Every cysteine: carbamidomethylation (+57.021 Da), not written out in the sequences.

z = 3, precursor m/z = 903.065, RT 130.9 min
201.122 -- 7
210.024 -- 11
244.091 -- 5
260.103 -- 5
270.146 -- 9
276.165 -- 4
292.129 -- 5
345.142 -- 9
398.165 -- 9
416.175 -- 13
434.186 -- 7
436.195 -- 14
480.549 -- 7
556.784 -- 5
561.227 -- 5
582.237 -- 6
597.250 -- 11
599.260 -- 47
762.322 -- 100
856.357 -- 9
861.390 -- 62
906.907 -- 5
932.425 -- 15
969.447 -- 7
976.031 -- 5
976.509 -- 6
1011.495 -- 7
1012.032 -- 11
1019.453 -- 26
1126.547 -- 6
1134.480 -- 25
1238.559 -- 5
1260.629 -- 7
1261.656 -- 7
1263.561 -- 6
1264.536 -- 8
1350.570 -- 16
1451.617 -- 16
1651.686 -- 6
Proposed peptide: SSSTAYMQLSSLTSEDSAVYYCTR, 99%
PTMs: only the fixed ones
Share of listed intensity explained: 76%
Cleavages seen: 14 of 23
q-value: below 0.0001
Observed mass: 2706.173 Da
Assignments:
201.122 -- 7 (int(LS))
210.024 -- 11 (?)
244.091 -- 5 (b3-H2O)
260.103 -- 5 (int(MQ))
270.146 -- 9 (?)
276.165 -- 4 (y2)
292.129 -- 5 (?)
345.142 -- 9 (b4-H2O)
398.165 -- 9 (?)
416.175 -- 13 (b5-H2O)
434.186 -- 7 (b5)
436.195 -- 14 (y3)
480.549 -- 7 (?)
556.784 -- 5 (?)
561.227 -- 5 (?)
582.237 -- 6 (y4-NH3)
597.250 -- 11 (b6)
599.260 -- 47 (y4)
762.322 -- 100 (y5)
856.357 -- 9 (b8)
861.390 -- 62 (y6)
906.907 -- 5 (?)
932.425 -- 15 (y7)
969.447 -- 7 (b9)
976.031 -- 5 (?)
976.509 -- 6 (?)
1011.495 -- 7 (?)
1012.032 -- 11 (?)
1019.453 -- 26 (y8)
1126.547 -- 6 (?)
1134.480 -- 25 (y9)
1238.559 -- 5 (b12-H2O)
1260.629 -- 7 (?)
1261.656 -- 7 (?)
1263.561 -- 6 (?)
1264.536 -- 8 (?)
1350.570 -- 16 (y11)
1451.617 -- 16 (y12)
1651.686 -- 6 (?)

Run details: Species in the dataset: Homo sapiens and Mus musculus. Cleaved with trypsin. Instrument | Q Exactive.